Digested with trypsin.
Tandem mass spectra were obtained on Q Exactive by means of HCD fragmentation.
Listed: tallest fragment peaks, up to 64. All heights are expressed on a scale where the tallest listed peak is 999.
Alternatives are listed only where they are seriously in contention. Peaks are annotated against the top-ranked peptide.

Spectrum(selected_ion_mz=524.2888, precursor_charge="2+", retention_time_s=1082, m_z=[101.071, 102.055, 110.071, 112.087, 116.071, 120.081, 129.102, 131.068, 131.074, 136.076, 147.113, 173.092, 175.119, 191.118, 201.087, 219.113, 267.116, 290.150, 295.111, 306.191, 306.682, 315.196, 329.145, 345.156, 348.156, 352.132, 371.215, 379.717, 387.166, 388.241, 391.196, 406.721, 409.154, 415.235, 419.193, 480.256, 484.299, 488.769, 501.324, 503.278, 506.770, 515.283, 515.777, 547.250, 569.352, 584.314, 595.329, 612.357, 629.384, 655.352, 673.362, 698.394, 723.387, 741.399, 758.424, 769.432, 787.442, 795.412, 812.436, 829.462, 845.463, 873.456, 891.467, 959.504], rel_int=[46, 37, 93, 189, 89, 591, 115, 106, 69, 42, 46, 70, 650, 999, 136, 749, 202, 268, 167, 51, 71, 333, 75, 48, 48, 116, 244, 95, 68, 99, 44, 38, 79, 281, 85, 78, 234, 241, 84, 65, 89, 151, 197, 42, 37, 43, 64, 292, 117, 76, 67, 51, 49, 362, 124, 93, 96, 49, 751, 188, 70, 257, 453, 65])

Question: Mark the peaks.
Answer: 175.119 [y1]; 388.241 [y3]; 501.324 [y4]; 629.384 [y5]; 315.196 [y5^2+]; 758.424 [y6]; 379.717 [y6^2+]; 829.462 [y7]; 415.235 [y7^2+]; 488.769 [y8^2+]; 219.113 [b2]; 290.150 [b3]; 419.193 [b4]; 547.250 [b5]; 873.456 [b8]; 371.215 [y3-17]; 484.299 [y4-17]; 612.357 [y5-17]; 306.682 [y5-17^2+]; 741.399 [y6-17]; 812.436 [y7-17]; 406.721 [y7-17^2+]; 959.504 [y8-17]; 480.256 [y8-17^2+]; 191.118 [a2]; 391.196 [a4]; 845.463 [a8]; 515.283 [prec-18^2+]; 515.777 [prec-17^2+]; 173.092 [int(AE-28)]; 201.087 [int(AE)]; 329.145 [int(AEQ)]; 348.156 [int(FAE)]; 101.071 [Imm-Q]; 102.055 [Imm-E]; 112.087 [Imm-R-17]; 120.081 [Imm-F]

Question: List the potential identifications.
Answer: AFAEQLGRR, 0.99

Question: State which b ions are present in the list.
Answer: b2, b3, b4, b5 and b8.